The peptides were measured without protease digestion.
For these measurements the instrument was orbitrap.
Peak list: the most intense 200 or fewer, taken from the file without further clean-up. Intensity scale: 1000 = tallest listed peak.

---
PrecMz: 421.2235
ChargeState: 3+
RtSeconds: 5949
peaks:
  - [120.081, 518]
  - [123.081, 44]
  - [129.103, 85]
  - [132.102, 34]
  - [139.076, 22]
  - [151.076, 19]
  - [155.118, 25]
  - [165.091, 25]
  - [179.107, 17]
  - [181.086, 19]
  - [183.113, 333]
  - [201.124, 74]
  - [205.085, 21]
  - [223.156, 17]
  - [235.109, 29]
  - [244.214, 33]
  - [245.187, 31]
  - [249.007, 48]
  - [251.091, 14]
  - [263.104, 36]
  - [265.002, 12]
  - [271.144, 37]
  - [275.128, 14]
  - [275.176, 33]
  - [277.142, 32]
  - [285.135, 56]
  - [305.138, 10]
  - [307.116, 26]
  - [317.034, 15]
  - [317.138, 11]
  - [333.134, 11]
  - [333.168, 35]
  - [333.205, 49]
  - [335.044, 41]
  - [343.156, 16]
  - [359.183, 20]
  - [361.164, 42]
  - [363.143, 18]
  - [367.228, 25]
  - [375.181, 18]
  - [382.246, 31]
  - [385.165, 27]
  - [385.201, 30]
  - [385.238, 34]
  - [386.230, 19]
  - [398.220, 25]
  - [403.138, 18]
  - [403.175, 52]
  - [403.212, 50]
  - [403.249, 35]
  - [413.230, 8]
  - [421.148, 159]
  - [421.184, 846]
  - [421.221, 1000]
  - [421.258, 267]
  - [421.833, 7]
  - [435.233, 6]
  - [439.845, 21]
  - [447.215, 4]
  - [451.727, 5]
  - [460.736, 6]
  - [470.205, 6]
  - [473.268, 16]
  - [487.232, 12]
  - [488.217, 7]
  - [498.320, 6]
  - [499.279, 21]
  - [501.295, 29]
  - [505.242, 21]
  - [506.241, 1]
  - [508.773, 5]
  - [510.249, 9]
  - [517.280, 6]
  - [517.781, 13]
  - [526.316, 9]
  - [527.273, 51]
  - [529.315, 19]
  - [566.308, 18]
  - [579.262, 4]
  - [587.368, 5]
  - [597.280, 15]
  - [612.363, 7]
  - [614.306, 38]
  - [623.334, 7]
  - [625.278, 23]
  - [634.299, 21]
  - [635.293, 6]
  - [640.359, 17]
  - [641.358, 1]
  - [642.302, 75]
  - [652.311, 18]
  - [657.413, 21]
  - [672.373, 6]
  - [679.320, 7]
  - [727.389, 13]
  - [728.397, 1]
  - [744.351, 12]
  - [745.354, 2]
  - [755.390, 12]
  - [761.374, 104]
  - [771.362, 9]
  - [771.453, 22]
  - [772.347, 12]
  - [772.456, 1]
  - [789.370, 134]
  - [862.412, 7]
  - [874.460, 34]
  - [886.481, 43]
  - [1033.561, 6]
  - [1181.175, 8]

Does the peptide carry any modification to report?
No, nothing to report.

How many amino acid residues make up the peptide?
Its length is 10 residues.

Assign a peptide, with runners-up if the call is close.
EVFDNKFHII [0.99]

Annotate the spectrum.
imm(F) 120.081
y1+ 132.102
a2+ 201.124
y2+ 245.187
y3+ 382.246
y6++ 386.230
int FHI 398.220
int KFH 413.230
y7-NH3++ 435.233
int FDNK 505.242
int FDNK isotope 506.241
y8++ 517.280
int KFHI 526.316
int NKFH 527.273
y4+ 529.315
y5+ 657.413
y6+ 771.453
y6+ isotope 772.456
b7-H2O+ 862.412
y7+ 886.481